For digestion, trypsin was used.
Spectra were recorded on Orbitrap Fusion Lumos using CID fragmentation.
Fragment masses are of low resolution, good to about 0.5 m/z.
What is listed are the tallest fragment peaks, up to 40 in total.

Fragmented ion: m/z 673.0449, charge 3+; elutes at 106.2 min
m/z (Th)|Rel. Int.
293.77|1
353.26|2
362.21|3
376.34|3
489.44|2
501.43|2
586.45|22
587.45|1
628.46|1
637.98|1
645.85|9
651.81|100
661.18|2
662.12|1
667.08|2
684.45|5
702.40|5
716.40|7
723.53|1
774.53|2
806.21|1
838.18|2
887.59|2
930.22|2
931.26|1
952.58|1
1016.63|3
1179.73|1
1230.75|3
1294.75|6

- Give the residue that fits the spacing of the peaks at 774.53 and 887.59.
  Gap: 113.06 | Match: leucine or isoleucine (L/I) | Residue mass: 113.08

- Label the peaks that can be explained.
  362.21 y4++, 376.34 y1, 489.44 y2, 501.43 y6++, 586.45 y3, 587.45 y3 isotope, 667.08 p-H2O+++, 716.40 b10++, 723.53 y4, 774.53 b5, 838.18 y12++, 887.59 b6, 1016.63 b7, 1179.73 b8, 1294.75 b9

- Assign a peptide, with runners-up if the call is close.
  1. [TMT6plex]-LGQM[Oxidation]VLEYDHPLK[TMT6plex] - 99%

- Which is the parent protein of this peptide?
  Nck-associated protein 1-like (NCKAP1L, P55160), residues 176 to 188.

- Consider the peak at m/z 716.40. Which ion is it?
  m/z 716.40 corresponds to b10++, i.e. the first 10 residues (LGQMVLEYDH), charge 2+.

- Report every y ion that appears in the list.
  y1, y2, y3, y4, y6 and y12.

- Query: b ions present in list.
  b5, b6, b7, b8, b9 and b10.